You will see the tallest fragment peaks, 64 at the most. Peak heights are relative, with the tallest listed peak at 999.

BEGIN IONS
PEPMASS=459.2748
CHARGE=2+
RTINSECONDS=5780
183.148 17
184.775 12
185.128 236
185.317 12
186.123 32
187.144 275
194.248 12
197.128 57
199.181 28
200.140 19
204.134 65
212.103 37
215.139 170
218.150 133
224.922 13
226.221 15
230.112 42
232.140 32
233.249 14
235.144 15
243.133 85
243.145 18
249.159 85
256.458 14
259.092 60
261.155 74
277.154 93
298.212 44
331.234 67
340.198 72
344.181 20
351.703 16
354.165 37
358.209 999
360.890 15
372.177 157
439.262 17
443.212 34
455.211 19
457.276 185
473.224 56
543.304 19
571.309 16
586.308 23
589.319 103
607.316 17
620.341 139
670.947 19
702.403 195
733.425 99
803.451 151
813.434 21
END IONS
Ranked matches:
1. ALLYVPGGK (prob. 99%)
PTMs: none
Calculated monoisotopic mass: 916.5382 Da
Precursor mass error: -3.4 ppm
Intensity explained: 53%
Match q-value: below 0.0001
Protein match: Histidinol dehydrogenase (hisD, Q8KEY6)
Species: Chlorobaculum tepidum
Neutral mass: 916.535 Da
Residues the ladder does not order: A1-L2, G8-K9
Fragment annotation:
185.128: b2
186.123: y2-H2O
197.128: internal-VP
204.134: y2
212.103: internal-PGG
243.145: y3-H2O
249.159: internal-LY-CO
261.155: y3
277.154: internal-LY
298.212: b3
340.198: y4-H2O
358.209: y4
457.276: y5
620.341: y6
733.425: y7
Likely also present: LTLEEIAK, charge 2, m/z 458.77; its peaks: b2 215.139, y2 218.150, y3 331.234, b5 586.308, y5 589.319, y6 702.403, y7 803.451

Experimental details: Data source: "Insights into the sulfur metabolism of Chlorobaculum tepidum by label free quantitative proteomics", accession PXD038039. This one is from Chlorobaculum tepidum TLS. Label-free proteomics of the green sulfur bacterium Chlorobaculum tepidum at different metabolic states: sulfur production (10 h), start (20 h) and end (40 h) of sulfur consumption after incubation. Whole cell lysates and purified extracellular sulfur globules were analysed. Proteolysis was carried out with trypsin. The fragmentation method was HCD.